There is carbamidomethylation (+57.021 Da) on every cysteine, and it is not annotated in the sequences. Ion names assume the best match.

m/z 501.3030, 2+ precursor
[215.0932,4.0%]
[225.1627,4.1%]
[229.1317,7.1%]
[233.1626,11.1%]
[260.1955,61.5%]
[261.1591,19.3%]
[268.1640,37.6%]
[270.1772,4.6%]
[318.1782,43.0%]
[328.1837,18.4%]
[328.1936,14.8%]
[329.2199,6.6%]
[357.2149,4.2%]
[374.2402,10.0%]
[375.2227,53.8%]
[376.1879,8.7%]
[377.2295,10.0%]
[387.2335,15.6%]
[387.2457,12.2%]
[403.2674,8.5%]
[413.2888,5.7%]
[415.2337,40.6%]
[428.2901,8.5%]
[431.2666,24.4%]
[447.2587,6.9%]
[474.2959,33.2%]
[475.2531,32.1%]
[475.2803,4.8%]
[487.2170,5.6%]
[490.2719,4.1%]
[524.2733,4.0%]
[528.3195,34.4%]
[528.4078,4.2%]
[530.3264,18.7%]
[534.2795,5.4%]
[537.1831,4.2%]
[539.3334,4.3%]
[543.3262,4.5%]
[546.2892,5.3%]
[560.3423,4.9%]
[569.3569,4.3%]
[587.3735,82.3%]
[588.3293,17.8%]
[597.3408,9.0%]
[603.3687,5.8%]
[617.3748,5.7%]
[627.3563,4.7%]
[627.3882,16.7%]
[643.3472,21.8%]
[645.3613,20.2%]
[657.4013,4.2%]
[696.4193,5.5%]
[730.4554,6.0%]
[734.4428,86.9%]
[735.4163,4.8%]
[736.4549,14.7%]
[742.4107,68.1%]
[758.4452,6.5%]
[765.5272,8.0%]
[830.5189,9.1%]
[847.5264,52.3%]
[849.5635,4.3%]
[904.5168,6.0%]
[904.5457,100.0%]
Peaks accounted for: 260.1955 = y2, 375.2227 = y3, 474.2959 = y4, 587.3735 = y5, 734.4428 = y6, 847.5264 = y7, 904.5457 = y8, 268.1640 = b3, 415.2337 = b4, 528.3195 = b5, 627.3882 = b6, 742.4107 = b7, 357.2149 = y3-H2O, 569.3569 = y5-H2O, 233.1626 = LF-CO internal, 261.1591 = LF internal, 318.1782 = GLF internal, 328.1837 = LVD internal, 374.2402 = LFL internal, 431.2666 = GLFL internal, 475.2531 = FLVD internal
Possible identities:
* PGLFLVDLK	99%
Chemical formula: C49H80N10O12 | Explained intensity: 71% | From protein: Acyl-CoA dehydrogenase, short-chain specific (CCNA_02564, A0A0H3CA38) | Taxon: Caulobacter vibrioides

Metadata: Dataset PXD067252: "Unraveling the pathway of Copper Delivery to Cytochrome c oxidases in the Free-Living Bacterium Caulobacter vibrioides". The sample is from Caulobacter vibrioides NA1000. Sample conditions: strain: NA1000; material: whole cells. The protease here was trypsin. Instrument = timsTOF Pro.